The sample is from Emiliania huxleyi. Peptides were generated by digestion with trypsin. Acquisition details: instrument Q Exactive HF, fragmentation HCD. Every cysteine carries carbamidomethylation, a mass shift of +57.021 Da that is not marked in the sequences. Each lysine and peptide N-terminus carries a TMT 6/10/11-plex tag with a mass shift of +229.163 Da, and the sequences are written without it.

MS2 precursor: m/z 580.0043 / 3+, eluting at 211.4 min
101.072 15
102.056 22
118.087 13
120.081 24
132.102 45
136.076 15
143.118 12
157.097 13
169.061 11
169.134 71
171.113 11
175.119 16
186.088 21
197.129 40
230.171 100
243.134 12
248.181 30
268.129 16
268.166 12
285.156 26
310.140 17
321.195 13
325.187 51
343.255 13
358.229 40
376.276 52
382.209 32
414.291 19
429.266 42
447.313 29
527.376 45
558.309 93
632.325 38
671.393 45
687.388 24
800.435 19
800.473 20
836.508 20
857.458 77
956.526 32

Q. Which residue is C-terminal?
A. L/I (leucine or isoleucine).

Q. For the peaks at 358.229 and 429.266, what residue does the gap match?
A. Measured gap 71.037 versus residue mass 71.037: a match to alanine (A).

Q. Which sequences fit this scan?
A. QAELEGVVAPVQGVL
Confidence: very strong, 99%

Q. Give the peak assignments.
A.
101.07  imm. Q
102.06  imm. E
132.10  y1
230.17  whole tag
268.17  internal-VAP
285.16  internal-VQG
325.19  internal-PVQ
358.23  b1
382.21  internal-PVQG
429.27  b2
558.31  b3
671.39  b4
800.44  b5
857.46  b6
956.53  b7